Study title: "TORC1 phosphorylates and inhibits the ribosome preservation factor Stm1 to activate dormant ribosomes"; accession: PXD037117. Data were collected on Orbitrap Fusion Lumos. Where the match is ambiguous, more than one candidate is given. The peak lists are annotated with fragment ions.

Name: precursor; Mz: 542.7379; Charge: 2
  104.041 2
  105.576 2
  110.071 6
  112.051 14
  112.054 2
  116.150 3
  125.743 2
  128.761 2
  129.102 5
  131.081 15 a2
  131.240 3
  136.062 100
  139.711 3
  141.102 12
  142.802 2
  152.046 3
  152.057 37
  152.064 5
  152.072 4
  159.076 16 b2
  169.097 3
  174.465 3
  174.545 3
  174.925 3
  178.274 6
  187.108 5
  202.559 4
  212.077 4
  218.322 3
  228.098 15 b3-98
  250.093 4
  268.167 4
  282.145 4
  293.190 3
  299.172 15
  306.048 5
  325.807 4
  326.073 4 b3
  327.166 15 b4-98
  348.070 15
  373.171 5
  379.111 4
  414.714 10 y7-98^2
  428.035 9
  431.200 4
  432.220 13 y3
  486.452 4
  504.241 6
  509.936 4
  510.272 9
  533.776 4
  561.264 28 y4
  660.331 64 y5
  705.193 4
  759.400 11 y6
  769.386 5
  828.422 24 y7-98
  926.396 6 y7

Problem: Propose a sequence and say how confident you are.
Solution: {"SAS(+79.97)VVERQE": "99%"}